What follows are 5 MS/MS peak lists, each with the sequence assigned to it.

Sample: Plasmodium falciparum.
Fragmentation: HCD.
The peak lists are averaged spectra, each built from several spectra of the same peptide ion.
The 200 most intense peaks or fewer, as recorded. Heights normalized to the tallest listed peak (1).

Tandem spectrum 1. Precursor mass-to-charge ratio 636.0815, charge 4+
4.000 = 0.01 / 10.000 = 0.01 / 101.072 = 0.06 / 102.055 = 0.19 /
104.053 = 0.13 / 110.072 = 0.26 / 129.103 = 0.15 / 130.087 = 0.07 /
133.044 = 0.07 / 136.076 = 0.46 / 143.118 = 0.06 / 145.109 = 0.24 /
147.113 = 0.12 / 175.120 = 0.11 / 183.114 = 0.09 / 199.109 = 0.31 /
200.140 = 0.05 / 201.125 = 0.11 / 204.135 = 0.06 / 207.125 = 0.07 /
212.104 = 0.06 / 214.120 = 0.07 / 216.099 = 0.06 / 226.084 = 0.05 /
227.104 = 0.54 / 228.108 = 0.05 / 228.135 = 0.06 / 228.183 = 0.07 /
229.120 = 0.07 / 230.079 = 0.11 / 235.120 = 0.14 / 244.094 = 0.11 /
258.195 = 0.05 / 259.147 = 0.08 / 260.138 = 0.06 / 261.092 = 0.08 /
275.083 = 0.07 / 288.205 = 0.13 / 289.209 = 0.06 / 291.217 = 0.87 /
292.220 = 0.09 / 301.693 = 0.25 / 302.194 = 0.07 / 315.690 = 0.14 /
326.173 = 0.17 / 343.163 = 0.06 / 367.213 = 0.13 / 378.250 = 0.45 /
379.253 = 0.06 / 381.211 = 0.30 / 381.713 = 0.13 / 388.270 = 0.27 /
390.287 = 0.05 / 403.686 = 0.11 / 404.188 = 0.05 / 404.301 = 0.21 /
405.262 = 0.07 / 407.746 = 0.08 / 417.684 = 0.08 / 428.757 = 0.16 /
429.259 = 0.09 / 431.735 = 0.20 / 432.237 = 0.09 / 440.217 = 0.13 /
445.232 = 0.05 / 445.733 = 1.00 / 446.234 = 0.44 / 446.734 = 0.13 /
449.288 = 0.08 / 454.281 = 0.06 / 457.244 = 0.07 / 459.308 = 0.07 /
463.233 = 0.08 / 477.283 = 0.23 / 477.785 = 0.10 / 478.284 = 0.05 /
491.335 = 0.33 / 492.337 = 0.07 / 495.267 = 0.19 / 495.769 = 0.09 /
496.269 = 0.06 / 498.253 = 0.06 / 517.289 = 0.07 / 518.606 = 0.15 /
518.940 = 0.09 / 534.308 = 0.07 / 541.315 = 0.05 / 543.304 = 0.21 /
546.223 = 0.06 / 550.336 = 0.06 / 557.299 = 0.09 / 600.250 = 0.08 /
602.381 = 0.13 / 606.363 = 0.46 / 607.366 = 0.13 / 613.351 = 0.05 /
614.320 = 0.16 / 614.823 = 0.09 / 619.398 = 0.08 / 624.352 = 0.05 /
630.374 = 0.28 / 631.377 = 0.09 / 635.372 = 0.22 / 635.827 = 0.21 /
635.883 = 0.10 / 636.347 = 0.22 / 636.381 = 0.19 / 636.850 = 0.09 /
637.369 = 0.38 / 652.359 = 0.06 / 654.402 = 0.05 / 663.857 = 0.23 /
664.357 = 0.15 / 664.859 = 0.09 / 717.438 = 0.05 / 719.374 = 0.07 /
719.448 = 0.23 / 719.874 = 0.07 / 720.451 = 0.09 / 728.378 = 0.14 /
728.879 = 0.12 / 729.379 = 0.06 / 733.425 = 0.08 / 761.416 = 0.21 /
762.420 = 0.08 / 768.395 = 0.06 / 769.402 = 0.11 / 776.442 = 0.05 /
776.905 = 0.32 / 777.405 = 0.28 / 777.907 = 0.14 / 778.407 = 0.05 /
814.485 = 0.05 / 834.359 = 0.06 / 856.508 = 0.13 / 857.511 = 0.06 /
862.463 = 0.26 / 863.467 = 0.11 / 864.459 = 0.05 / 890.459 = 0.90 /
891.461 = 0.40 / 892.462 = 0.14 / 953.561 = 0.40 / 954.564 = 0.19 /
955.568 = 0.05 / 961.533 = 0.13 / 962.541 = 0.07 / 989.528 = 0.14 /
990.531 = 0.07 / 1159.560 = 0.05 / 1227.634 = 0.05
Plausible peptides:
- [+144.1021]-RESIMEVPEVNC[+57.0215]PHIDISK[+144.1021] | very high
Assigned peaks:
ion	m/z
y1	291.217
y2	378.250
y3	491.335
y4	606.363
y5	719.448
y6	856.508
y6++	428.757
y7	953.561
y7++	477.283
y8++	557.299
y9	1227.634
y9++	614.320
y10++	663.857
y11++	728.378
y12++	776.905
b3	517.289
b3++	259.147
b4	630.374
b4++	315.690
b5	761.416
b5++	381.211
b6	890.459
b6++	445.733
b7	989.528
b7++	495.267
y11-H2O++	719.374
y12-NH3++	768.395
b4-NH3	613.351
a4	602.381
a5	733.425
a6	862.463
a7	961.533
SI-H2O internal	183.114
PE-CO internal	199.109
SI internal	201.125
PH-CO internal	207.125
VN internal	214.120
PE internal	227.104
EV internal	229.120
PH internal	235.120
ME internal	261.092
NC[+57.0215] internal	275.083
EVP internal	326.173
EVN internal	343.163
PEVN internal	440.217
PHID internal	463.233
PEVNC[+57.0215] internal	600.250
immonium E	102.055
immonium M	104.053
immonium H	110.072
immonium C(cam)	133.044
tag ion	145.109
PE internal isotope	228.108
y1 isotope	292.220
y2 isotope	379.253
b5++ isotope	381.713
y6++ isotope	429.259
b6++ isotope	446.234
b6++ 2nd isotope	446.734
y7++ isotope	477.785
y7++ 2nd isotope	478.284
y3 isotope	492.337
b7++ isotope	495.769
b7++ 2nd isotope	496.269
y4 isotope	607.366
y9++ isotope	614.823
b4 isotope	631.377
y10++ isotope	664.357
y10++ 2nd isotope	664.859
y11-H2O++ isotope	719.874
y5 isotope	720.451
y11++ isotope	728.879
y11++ 2nd isotope	729.379
b5 isotope	762.420
y12++ isotope	777.405
y12++ 2nd isotope	777.907
y12++ 3rd isotope	778.407
y6 isotope	857.511
a6 isotope	863.467
a6 2nd isotope	864.459
b6 isotope	891.461
b6 2nd isotope	892.462
y7 isotope	954.564
y7 2nd isotope	955.568
a7 isotope	962.541
b7 isotope	990.531

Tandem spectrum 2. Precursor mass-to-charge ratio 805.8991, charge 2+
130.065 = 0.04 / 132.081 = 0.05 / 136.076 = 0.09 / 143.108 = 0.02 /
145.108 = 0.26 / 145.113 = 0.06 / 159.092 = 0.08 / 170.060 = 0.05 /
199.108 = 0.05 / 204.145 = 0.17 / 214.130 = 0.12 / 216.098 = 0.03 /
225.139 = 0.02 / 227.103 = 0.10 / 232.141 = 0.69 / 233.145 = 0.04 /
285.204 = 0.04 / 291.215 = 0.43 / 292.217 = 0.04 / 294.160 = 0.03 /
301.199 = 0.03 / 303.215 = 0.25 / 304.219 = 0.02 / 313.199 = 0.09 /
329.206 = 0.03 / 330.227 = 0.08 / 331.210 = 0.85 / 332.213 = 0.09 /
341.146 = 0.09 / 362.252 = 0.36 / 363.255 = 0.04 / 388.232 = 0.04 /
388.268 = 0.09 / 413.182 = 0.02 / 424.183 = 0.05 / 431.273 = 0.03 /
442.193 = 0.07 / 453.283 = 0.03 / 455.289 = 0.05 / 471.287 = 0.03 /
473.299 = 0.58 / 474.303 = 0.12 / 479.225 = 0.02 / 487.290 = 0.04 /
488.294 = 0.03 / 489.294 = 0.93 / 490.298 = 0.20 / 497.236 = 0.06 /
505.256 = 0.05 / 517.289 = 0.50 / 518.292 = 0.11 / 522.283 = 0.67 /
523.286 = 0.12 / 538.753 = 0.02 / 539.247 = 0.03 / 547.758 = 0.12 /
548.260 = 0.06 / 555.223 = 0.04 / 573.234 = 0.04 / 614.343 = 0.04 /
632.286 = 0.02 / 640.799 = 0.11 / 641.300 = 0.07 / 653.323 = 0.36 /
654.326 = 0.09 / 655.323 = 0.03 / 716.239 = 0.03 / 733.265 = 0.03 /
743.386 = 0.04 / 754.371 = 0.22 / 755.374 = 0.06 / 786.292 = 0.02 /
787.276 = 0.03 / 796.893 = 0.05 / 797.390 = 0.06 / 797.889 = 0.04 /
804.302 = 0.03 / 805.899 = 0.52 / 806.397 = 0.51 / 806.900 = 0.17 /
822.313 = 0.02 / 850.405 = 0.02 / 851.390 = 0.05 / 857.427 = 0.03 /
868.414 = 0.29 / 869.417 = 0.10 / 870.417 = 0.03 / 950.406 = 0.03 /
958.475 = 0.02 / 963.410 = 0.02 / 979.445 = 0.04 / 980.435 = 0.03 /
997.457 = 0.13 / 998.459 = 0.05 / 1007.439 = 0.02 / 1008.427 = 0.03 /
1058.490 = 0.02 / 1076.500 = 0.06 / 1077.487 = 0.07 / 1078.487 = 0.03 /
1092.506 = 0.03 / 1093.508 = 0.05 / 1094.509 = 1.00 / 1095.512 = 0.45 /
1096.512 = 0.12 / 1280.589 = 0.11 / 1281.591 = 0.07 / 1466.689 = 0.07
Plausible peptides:
- [+144.1021]-SVWPENTMC[+57.0215]AK[+144.1021] | very high
Assigned peaks:
ion	m/z
y1	291.215
y2	362.252
y3	522.283
y4	653.323
y5	754.371
y6	868.414
y7	997.457
y8	1094.509
y8++	547.758
y9	1280.589
y9++	640.799
b1	232.141
b2	331.210
b3	517.289
b4	614.343
b5	743.386
b6	857.427
b7	958.475
y3-NH3	505.256
y6-H2O	850.405
y6-NH3	851.390
y7-H2O	979.445
y7-NH3	980.435
y8-H2O	1076.500
y8-NH3	1077.487
y8-H2O++	538.753
y8-NH3++	539.247
y9-NH3++	632.286
b2-H2O	313.199
a1	204.145
a2	303.215
a3	489.294
p-H2O++	796.893
p-NH3++	797.390
p++	805.899
PE-CO internal	199.108
NT internal	216.098
PE internal	227.103
PEN internal	341.146
WPE internal	413.182
PENT internal	442.193
PENTM internal	573.234
PENTMC[+57.0215] internal	733.265
immonium W	159.092
tag ion	145.108
b1 isotope	233.145
y1 isotope	292.217
a2 isotope	304.219
b2 isotope	332.213
y2 isotope	363.255
a3 isotope	490.298
b3 isotope	518.292
y3 isotope	523.286
y8++ isotope	548.260
y9++ isotope	641.300
y4 isotope	654.326
y4 2nd isotope	655.323
y5 isotope	755.374
p-NH3++ isotope	797.889
p++ isotope	806.397
p++ 2nd isotope	806.900
y6 isotope	869.417
y6 2nd isotope	870.417
y7 isotope	998.459
y8-NH3 isotope	1078.487
y8 isotope	1095.512
y8 2nd isotope	1096.512
y9 isotope	1281.591

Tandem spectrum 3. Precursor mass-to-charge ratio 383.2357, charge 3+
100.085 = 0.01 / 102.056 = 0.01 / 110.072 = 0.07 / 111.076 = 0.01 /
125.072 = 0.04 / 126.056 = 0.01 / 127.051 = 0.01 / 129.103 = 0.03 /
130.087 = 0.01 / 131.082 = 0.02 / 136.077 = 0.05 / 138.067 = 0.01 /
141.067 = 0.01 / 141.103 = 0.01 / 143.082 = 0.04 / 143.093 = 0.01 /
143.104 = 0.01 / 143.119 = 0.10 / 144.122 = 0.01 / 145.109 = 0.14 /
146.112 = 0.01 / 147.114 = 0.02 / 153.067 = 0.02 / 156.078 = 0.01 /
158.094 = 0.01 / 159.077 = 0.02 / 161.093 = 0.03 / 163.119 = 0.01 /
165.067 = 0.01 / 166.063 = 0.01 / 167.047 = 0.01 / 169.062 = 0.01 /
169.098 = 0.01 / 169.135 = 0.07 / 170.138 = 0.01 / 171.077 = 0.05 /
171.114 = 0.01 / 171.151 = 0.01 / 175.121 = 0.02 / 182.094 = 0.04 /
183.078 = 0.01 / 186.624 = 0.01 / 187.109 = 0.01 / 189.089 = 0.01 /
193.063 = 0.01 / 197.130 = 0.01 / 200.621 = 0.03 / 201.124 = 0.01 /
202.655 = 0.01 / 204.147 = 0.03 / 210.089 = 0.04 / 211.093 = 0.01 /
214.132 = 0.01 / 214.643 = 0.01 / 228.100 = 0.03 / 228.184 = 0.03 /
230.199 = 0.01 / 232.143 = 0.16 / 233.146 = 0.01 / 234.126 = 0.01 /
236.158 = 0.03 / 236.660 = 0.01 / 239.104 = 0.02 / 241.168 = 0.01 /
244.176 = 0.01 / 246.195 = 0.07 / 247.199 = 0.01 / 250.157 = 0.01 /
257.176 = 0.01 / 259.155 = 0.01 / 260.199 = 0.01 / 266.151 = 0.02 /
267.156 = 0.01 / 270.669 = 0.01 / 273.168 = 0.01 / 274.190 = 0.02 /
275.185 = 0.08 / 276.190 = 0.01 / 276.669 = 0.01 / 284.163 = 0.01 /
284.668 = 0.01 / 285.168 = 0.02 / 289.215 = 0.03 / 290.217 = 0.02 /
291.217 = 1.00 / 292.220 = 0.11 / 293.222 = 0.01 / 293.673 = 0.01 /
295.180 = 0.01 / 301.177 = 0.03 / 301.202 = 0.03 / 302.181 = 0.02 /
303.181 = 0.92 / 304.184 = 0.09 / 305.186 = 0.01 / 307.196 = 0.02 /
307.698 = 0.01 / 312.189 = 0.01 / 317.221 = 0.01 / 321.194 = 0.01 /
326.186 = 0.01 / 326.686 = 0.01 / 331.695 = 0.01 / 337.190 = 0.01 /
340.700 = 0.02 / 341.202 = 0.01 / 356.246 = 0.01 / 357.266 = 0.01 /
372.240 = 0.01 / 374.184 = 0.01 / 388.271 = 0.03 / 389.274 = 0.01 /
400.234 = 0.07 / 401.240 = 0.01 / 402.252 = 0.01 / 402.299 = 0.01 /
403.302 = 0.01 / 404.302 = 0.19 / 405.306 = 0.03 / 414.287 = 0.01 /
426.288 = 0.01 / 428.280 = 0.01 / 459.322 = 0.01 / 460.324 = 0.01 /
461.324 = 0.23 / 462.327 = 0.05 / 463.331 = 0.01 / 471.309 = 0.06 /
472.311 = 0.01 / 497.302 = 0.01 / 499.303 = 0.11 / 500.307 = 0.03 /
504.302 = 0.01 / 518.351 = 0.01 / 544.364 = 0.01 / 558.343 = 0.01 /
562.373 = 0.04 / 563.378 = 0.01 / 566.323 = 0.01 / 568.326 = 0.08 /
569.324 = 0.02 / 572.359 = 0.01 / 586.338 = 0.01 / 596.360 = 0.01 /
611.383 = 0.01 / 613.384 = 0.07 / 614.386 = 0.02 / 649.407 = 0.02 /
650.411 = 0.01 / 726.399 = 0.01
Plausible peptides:
- [+144.1021]-SAPVSTGIK[+144.1021] | very high
Assigned peaks:
ion	m/z
y1	291.217
y2	404.302
y2++	202.655
y3	461.324
y4	562.373
y5	649.407
b1	232.143
b2	303.181
b3	400.234
b4	499.303
b5	586.338
y1-NH3	274.190
y4-H2O	544.364
b2-H2O	285.168
b5-H2O	568.326
b7-H2O	726.399
a1	204.147
a2	275.185
a3	372.240
a4	471.309
a5	558.343
TG-CO internal	131.082
TG-H2O internal	141.067
AP-CO internal	141.103
GI-CO internal	143.119
TG internal	159.077
ST-CO internal	161.093
AP internal	169.098
PV-CO internal	169.135
ST-H2O internal	171.077
GI internal	171.114
VS internal	187.109
ST internal	189.089
PV internal	197.130
PVS-H2O internal	266.151
PVS internal	284.163
tag ion	145.109
GI-CO internal isotope	144.122
tag ion isotope	146.112
PV-CO internal isotope	170.138
b1 isotope	233.146
PVS-H2O internal isotope	267.156
a2 isotope	276.190
y1 isotope	292.220
y1 2nd isotope	293.222
b2 isotope	304.184
b2 2nd isotope	305.186
b3 isotope	401.240
y2 isotope	405.306
y3 isotope	462.327
y3 2nd isotope	463.331
a4 isotope	472.311
b4 isotope	500.307
y4 isotope	563.378
b5-H2O isotope	569.324
y5 isotope	650.411

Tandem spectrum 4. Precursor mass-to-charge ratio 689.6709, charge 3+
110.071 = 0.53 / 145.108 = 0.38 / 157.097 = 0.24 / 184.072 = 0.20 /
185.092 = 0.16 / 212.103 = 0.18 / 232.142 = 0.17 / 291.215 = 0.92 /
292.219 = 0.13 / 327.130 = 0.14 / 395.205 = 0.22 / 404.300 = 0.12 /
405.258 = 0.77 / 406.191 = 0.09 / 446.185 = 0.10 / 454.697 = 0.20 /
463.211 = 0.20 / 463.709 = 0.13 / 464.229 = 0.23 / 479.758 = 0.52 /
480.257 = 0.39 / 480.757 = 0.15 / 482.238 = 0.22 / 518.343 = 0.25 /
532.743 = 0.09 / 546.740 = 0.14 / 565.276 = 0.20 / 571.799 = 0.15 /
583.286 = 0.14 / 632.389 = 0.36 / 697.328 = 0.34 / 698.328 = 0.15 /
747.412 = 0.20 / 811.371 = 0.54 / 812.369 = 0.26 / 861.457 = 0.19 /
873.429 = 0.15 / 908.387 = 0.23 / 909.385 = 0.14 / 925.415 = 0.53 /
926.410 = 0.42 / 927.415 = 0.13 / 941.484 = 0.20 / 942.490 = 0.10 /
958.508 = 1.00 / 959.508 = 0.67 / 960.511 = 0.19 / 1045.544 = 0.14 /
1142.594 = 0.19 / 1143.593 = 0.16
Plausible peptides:
- [+144.1021]-SYSTNNNPSPNDNLNK[+144.1021] | very high
Assigned peaks:
ion	m/z
y1	291.215
y2	405.258
y3	518.343
y4	632.389
y5	747.412
y6	861.457
y7	958.508
y7++	479.758
y8	1045.544
y9	1142.594
y9++	571.799
b1	232.142
b2	395.205
b3	482.238
b4	583.286
b5	697.328
b6	811.371
b7	925.415
y7-NH3	941.484
b3-H2O	464.229
b4-H2O	565.276
b7-NH3	908.387
PS-CO internal	157.097
PS internal	185.092
NP internal	212.103
PND internal	327.130
tag ion	145.108
y1 isotope	292.219
y7++ isotope	480.257
y7++ 2nd isotope	480.757
b5 isotope	698.328
b6 isotope	812.369
b7-NH3 isotope	909.385
b7 isotope	926.410
b7 2nd isotope	927.415
y7-NH3 isotope	942.490
y7 isotope	959.508
y7 2nd isotope	960.511
y9 isotope	1143.593

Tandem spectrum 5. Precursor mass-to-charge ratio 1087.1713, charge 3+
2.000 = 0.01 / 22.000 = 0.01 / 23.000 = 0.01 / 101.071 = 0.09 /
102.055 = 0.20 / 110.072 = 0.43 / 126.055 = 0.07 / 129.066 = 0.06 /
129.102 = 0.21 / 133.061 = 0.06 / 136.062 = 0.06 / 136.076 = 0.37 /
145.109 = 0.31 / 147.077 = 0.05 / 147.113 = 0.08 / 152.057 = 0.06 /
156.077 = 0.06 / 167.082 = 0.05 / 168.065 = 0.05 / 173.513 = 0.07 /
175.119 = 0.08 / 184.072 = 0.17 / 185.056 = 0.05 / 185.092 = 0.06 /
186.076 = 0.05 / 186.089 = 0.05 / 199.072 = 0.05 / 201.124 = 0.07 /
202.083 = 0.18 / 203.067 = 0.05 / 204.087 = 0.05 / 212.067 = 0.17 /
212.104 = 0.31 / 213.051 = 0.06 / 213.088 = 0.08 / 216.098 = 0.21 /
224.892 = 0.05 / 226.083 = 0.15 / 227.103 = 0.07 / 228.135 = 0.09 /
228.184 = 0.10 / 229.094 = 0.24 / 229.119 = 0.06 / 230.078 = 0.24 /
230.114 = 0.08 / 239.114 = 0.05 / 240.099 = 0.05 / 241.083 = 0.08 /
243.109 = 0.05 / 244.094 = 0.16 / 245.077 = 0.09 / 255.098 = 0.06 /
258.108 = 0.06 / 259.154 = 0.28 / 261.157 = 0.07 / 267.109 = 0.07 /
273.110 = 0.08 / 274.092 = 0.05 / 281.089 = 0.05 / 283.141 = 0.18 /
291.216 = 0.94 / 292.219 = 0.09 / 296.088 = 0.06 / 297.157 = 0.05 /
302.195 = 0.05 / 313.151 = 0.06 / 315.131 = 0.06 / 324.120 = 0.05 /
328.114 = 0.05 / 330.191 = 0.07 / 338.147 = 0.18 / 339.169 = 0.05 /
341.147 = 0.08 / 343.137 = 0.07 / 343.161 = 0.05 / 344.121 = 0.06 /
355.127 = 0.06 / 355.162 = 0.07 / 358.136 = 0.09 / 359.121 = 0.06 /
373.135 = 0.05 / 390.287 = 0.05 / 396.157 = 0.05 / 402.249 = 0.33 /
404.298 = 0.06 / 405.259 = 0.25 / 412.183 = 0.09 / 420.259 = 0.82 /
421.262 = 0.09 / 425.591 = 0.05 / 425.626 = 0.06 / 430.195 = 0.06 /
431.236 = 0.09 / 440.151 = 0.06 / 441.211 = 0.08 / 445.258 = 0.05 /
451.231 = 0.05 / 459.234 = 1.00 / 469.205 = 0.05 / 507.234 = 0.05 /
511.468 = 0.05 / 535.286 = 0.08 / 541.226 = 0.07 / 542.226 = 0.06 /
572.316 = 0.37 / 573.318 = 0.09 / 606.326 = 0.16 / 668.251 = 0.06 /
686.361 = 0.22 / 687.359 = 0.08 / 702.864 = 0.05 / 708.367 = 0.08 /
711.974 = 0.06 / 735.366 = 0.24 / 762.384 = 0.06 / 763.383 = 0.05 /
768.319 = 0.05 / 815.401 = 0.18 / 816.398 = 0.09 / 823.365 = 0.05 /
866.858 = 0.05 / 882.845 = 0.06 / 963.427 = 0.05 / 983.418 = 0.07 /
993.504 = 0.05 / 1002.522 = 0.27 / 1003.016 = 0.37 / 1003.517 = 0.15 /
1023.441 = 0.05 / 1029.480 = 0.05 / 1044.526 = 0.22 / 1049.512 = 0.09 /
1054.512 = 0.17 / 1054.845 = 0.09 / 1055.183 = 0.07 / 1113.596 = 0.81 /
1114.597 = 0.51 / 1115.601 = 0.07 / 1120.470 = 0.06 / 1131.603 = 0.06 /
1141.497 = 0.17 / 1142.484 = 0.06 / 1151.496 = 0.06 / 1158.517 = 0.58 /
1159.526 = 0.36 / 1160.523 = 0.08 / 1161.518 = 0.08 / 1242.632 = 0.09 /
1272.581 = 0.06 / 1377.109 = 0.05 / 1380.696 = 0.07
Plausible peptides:
- [+144.1021]-NAEINENNDPNTQLAHEPS[+79.9663]IVEADEK[+144.1021] | high
- [+144.1021]-NAEINENNDPNT[+79.9663]QLAHEPSIVEADEK[+144.1021] | very low
These differ only in where the modification sits.
Assigned peaks for the first candidate:
ion	m/z
y1	291.216
y2	420.259
y3	535.286
y4	606.326
y5	735.366
b1	259.154
b2	330.191
b3	459.234
b4	572.316
b5	686.361
b6	815.401
b9	1158.517
y2-H2O	402.249
y9-H3PO4	1113.596
y10-H3PO4	1242.632
y17-H3PO4++	1002.522
b9-NH3	1141.497
a2	302.195
a3	431.236
p-H3PO4+++	1054.512
DP-CO internal	185.092
VE-CO internal	201.124
ND-CO internal	202.083
PN internal	212.104
DP internal	213.088
NT internal	216.098
NE-H2O internal	226.083
EP internal	227.103
IN internal	228.135
NN internal	229.094
VE internal	229.119
ND internal	230.078
TQ internal	230.114
HE-CO internal	239.114
NE internal	244.094
DE internal	245.077
HE internal	267.109
S[+79.9663]I internal	281.089
PNT internal	313.151
AHE internal	338.147
NND internal	344.121
NEN internal	358.136
PNTQ internal	441.211
LAHE internal	451.231
immonium Q	101.071
immonium E	102.055
immonium H	110.072
tag ion	145.109
y1 isotope	292.219
y2 isotope	421.262
b4 isotope	573.318
b5 isotope	687.359
b6 isotope	816.398
y17-H3PO4++ isotope	1003.016
y17-H3PO4++ 2nd isotope	1003.517
p-H3PO4+++ isotope	1054.845
p-H3PO4+++ 2nd isotope	1055.183
y9-H3PO4 isotope	1114.597
y9-H3PO4 2nd isotope	1115.601
b9-NH3 isotope	1142.484
b9 isotope	1159.526
b9 2nd isotope	1160.523
b9 3rd isotope	1161.518